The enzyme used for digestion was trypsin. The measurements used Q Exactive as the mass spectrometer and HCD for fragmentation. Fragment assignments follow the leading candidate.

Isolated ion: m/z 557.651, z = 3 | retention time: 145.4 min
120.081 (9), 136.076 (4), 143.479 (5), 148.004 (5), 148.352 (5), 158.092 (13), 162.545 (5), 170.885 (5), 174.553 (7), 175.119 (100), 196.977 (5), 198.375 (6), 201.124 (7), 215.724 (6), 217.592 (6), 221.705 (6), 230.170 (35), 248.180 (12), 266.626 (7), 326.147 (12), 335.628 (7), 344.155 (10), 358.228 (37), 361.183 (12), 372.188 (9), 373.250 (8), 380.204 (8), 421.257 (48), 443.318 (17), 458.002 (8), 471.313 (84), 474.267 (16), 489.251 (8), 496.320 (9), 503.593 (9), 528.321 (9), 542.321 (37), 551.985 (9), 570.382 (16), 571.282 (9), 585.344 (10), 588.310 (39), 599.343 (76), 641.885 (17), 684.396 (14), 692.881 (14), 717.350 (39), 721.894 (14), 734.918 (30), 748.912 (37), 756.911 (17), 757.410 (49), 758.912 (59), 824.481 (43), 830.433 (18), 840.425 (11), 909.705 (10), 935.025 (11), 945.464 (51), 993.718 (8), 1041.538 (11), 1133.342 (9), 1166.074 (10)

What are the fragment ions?
| m/z | ion |
|---|---|
| 175.119 | y1 +R |
| 361.183 | y3 +GE |
| 474.267 | y4 +L |
| 588.310 | y5 +N |
| 717.350 | y6 +E |
| 830.433 | y7 +L |
| 945.464 | y8 +D |
| 692.881 | y12^2 |
| 358.228 | b2 +[TMT6plex]-GA |
| 471.313 | b3 +I |
| 570.382 | b4 +V |
| 421.257 | b6^2 +RD |
| 542.321 | b8^2 +LE |
| 599.343 | b9^2 +N |
| 684.396 | b11^2 +LG |
| 748.912 | b12^2 +E |
| 158.092 | y1-NH3 |
| 344.155 | y3-NH3 |
| 571.282 | y5-NH3 |
| 824.481 | b6-NH3 |
| 443.318 | a3 |
| 230.170 | intact tag |

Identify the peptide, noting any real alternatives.
- [TMT6plex]-GAIVRDLENLGER (confidence 99%)

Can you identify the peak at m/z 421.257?
The peak at m/z 421.257 belongs to b6^2, i.e. the first 6 residues (GAIVRD), charge 2+.

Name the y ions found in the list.
y1, y3, y4, y5, y6, y7, y8 and y12.

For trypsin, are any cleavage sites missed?
1, namely after R5.